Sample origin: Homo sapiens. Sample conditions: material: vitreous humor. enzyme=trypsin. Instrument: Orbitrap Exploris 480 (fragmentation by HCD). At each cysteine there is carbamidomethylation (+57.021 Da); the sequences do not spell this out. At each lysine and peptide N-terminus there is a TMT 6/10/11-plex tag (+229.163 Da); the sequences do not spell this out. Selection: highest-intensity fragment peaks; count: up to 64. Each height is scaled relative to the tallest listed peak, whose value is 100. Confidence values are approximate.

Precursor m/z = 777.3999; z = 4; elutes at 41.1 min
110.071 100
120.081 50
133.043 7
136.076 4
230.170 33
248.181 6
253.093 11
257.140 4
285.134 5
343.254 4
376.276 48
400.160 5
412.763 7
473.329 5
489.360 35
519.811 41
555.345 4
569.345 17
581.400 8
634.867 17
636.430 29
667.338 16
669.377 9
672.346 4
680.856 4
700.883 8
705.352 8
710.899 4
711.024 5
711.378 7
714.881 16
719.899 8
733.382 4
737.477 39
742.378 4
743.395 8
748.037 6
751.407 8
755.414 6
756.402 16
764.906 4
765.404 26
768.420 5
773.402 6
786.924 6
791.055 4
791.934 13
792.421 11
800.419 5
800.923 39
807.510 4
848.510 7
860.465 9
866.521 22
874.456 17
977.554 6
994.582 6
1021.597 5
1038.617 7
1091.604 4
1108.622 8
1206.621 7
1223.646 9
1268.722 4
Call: LVRPEVDVMCTAFH[Oxidation]DNE[Dehydrated]ETFLK (prob. 90%)
Calculated monoisotopic mass: 3105.5669 Da
Protein: Albumin (ALB, P02768)
Location: 139-160
Organism: Homo sapiens
Neutral mass: 3105.570 Da
Order not fixed by the main ion series: V2-E5, V6-D7
Labelled peaks: 110.071 (imm H), 120.081 (imm F), 133.043 (imm C(cam)), 230.170 (intact tag), 343.254 (b1), 376.276 (y1), 412.763 (b5++), 489.360 (y2), 519.811 (b7++), 569.345 (b8++), 581.400 (b3-NH3), 634.867 (b9++), 636.430 (y3), 714.881 (b10++), 737.477 (y4), 756.402 (b11-H2O++), 765.404 (b11++), 800.923 (b12++), 848.510 (y5-H2O), 866.521 (y5), 874.456 (b13++), 977.554 (y6), 1021.597 (b7-NH3), 1038.617 (b7), 1091.604 (y7), 1206.621 (y8), 1268.722 (b9)